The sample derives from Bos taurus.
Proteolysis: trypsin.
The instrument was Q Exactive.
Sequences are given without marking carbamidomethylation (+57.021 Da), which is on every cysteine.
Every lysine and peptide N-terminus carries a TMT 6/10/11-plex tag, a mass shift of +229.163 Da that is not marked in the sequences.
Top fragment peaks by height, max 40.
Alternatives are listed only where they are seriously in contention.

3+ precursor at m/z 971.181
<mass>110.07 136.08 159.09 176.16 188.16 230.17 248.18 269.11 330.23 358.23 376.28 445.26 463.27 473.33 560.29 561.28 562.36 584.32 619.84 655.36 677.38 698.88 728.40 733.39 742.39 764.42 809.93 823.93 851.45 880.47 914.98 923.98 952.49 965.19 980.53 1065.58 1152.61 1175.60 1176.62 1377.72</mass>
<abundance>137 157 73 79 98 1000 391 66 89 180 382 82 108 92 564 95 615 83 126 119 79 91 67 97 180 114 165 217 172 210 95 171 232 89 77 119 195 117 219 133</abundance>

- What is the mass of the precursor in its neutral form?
  A neutral mass of 2910.521 Da follows from (m/z − 1.00728) × 3.

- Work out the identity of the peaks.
  y1 +K at 376.28 | y2 +W at 562.36 | y3 +D at 677.38 | y4 +S at 764.42 | y5 +S at 851.45 | y6 +T at 952.49 | y7 +L at 1065.58 | y8 +S at 1152.61 | y17^2 at 1176.62 | b1 +Q at 358.23 | b2 +S at 445.26 | b3 +N(deam) at 560.29 | b6^2 +SKY at 584.32 | b7^2 +A at 619.84 | b8^2 +A at 655.36 | b9^2 +S at 698.88 | b10^2 +S at 742.39 | b11^2 +Y at 823.93 | b12^2 +L at 880.47 | b13^2 +S at 923.98 | b14^2 +L at 980.53 | b18^2 at 1175.60 | b10-H2O^2 at 733.39 | b13-H2O^2 at 914.98 | a1 at 330.23 | immonium Y at 136.08 | immonium W at 159.09 | intact tag at 230.17

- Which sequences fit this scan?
  QSN(deam)SKYAASSYLSLTSSDWK
Certainty: very high, 99%

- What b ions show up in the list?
  b1, b2, b3, b6, b7, b8, b9, b10, b11, b12, b13, b14 and b18.

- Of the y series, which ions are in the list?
  y1, y2, y3, y4, y5, y6, y7, y8 and y17.

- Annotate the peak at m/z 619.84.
  m/z 619.84 is due to b7^2, that is, the first 7 residues (QSNSKYA), charge 2+.

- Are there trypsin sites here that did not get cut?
  After K5; 1 in total.